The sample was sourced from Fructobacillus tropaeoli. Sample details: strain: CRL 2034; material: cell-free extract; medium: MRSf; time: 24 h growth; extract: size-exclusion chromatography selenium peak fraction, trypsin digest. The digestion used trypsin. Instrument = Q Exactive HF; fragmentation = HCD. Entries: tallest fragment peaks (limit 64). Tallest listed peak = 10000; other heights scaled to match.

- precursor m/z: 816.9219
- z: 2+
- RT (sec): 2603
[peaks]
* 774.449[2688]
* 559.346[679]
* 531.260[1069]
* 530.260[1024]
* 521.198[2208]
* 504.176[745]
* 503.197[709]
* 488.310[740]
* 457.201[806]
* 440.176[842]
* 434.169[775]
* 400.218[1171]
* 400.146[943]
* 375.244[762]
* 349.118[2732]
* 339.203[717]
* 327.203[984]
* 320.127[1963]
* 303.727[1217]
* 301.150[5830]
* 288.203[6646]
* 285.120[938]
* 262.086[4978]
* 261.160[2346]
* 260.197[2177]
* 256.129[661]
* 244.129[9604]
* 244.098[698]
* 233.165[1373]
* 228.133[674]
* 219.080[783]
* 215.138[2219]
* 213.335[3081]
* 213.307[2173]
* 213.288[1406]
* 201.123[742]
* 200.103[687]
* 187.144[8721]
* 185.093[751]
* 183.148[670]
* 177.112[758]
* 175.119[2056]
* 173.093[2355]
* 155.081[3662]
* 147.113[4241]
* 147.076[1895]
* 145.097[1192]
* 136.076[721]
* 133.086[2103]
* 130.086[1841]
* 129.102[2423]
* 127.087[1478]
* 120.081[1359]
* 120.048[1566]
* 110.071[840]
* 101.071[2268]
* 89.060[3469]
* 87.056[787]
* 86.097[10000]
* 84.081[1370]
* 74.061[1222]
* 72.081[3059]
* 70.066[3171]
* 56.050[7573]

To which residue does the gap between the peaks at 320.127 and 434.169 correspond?
Taking the difference yields 114.042, in agreement with asparagine (N), residue mass 114.043.

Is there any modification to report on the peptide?
Yes, as follows: oxidation on M3.

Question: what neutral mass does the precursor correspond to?
1631.829 Da, found by subtracting 1.00728 from the m/z and multiplying the difference by 2.

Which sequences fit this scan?
#1 TAM[+15.9949]NSPIQGSAADIIK: high

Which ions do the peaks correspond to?
147.113: y1
260.197: y2
488.310: y4
559.346: y5
774.449: y8
173.093: b2
320.127: b3
434.169: b4
521.198: b5
129.102: y1-H2O
130.086: y1-NH3
155.081: b2-H2O
256.129: b3-CH4SO
457.201: b5-CH4SO
503.197: b5-H2O
504.176: b5-NH3
74.061: a1
145.097: a2
339.203: internal PIQ
349.118: internal M[+15.9949]NS
70.066: immonium P
84.081: immonium K-NH3
86.097: immonium L/I
87.056: immonium N
101.071: immonium Q

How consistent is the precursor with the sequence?
Against the calculated m/z of 816.9167, the error is +6.4 ppm.

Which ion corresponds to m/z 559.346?
Identity of m/z 559.346: y5 - the last 5 residues (ADIIK), charge 1+.

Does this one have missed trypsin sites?
Count: 0.